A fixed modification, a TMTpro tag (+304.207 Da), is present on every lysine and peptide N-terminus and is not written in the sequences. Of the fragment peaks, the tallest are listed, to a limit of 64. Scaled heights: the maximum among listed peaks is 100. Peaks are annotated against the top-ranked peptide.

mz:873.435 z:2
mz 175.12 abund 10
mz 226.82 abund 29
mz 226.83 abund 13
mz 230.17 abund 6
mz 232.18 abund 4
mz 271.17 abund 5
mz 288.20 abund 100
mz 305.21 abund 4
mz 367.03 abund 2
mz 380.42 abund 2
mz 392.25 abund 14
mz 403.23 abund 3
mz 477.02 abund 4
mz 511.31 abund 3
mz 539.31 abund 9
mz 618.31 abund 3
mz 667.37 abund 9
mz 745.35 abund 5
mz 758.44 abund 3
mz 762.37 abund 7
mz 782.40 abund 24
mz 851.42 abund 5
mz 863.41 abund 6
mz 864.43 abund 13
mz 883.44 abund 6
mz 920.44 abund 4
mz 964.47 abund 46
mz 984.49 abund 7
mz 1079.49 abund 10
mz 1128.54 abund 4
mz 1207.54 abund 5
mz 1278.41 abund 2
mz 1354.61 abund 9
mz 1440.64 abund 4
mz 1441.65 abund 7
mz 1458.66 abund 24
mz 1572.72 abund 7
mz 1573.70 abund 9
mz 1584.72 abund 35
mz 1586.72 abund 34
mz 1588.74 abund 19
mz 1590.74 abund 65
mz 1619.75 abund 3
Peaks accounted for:
175.12 y1
288.20 y2
403.23 y3
618.31 y6
762.37 y8
863.41 y9
964.47 y10
1079.49 y11
1207.54 y12
1354.61 y13
392.25 b1
539.31 b2
667.37 b3
782.40 b4
883.44 b5
984.49 b6
1128.54 b8
1458.66 b12
271.17 y2-NH3
745.35 y8-NH3
1440.64 b12-H2O
1441.65 b12-NH3
511.31 a2
864.43 precursor-H2O^2+
305.21 cleaved tag
Top candidate: SFQDTTGSGTGDLR, probability 0.99
Calculated mass: 1744.8552 Da
Order taken from the database: G7-S8, G9-G11

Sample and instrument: Digestion protease: trypsin. The instrument in this experiment was Orbitrap Fusion Lumos.